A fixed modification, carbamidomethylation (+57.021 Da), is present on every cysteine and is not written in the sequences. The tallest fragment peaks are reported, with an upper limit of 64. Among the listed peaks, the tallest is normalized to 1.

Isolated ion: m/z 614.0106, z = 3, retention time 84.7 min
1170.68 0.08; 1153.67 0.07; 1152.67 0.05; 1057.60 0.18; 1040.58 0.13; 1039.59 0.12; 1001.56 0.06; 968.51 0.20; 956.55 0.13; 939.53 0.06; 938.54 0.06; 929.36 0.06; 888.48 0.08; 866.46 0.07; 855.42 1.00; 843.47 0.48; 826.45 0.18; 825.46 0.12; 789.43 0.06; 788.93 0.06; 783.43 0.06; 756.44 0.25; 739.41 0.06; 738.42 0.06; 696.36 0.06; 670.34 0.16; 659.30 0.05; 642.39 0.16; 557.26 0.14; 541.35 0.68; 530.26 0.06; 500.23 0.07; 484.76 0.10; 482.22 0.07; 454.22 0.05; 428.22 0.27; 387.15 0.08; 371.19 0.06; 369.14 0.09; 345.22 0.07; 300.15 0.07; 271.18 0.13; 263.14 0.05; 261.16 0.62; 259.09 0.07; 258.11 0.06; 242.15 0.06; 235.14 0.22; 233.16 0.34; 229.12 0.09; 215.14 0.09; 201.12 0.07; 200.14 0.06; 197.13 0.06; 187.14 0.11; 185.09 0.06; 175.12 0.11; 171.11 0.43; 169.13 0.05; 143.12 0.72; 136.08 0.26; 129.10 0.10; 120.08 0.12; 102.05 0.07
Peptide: AVEEGAIITLSNTPVAVR
Match confidence: secure
Modified residues: none; Chemical formula: C80H138N22O27; Calculated mass: 1839.0102 Da; Precursor error: -0.1 ppm; Explained intensity: 58%; Bond coverage: 12 of 17; Protein match: Enoyl-[acyl-carrier-protein] reductase [NADH] (DWX27_08465, A0A3E4KTZ4); Position in protein: 30-47; Neutral mass: 1839.010 Da
Peaks accounted for: 102.05 is immonium E, 143.12 is a2, 169.13 is PV-CO internal, 171.11 is b2, 175.12 is y1, 187.14 is IT-CO internal, 197.13 is PV internal, 201.12 is LS internal, 215.14 is IT internal, 229.12 is VE internal, 242.15 is GAI internal, 258.11 is EGA internal, 259.09 is EE internal, 271.18 is y5^2, 300.15 is b3, 345.22 is y3, 371.19 is EGAI internal, 387.15 is EEGA internal, 541.35 is y5, 557.26 is b6, 642.39 is y6, 670.34 is b7, 738.42 is y7-H2O, 739.41 is y7-NH3, 756.44 is y7, 783.43 is b8, 825.46 is y8-H2O, 826.45 is y8-NH3, 843.47 is y8, 866.46 is b9-H2O, 938.54 is y9-H2O, 939.53 is y9-NH3, 956.55 is y9, 1039.59 is y10-H2O, 1040.58 is y10-NH3, 1057.60 is y10, 1152.67 is y11-H2O, 1153.67 is y11-H2O 13C, 1170.68 is y11
Further peaks fit a co-eluting peptide: LFIPVEYGYK (2+, m/z 614.83): 261.16 is b2, 530.26 is y4, 659.30 is y5, 855.42 is y7, 968.51 is y8

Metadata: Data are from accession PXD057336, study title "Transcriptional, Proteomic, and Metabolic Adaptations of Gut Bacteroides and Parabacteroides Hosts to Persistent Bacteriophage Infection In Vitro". Digestion of the proteins employed trypsin. MS/MS on Orbitrap Exploris 480, fragmentation by HCD.